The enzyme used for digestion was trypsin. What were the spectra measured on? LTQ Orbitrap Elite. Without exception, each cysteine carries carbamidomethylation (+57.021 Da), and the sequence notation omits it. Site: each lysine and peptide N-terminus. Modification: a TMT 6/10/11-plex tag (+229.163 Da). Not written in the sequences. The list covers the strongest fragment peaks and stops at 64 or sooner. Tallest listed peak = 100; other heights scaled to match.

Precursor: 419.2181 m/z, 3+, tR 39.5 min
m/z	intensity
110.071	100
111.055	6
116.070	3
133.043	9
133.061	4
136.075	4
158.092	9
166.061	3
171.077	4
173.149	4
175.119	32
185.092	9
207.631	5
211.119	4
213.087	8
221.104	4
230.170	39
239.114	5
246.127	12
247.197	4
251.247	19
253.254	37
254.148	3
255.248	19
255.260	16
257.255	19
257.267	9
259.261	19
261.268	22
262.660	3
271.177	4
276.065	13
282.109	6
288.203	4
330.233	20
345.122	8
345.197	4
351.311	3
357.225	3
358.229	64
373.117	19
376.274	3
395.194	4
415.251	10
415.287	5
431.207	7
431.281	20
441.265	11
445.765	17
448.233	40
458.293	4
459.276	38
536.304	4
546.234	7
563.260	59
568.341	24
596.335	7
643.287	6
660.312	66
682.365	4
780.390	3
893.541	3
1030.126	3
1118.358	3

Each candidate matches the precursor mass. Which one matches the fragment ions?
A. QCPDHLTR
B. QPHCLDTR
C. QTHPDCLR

Answer: C

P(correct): 0.99
Peaks accounted for: 110.071 H immonium | 133.043 C(cam) immonium | 158.092 y1-NH3 | 175.119 y1 | 185.092 int(PD-CO) | 211.119 int(TH-CO) | 213.087 int(PD) | 221.104 int(TH-H2O) | 230.170 cleaved tag | 239.114 int(TH) | 271.177 y2-NH3 | 276.065 int(DC) | 288.203 y2 | 330.233 a1 | 358.229 b1 | 373.117 int(PDC) | 431.207 y3-NH3 | 431.281 a2 | 441.265 b2-H2O | 448.233 y3 | 459.276 b2 | 546.234 y4-NH3 | 563.260 y4 | 568.341 a3 | 596.335 b3 | 643.287 y5-NH3 | 660.312 y5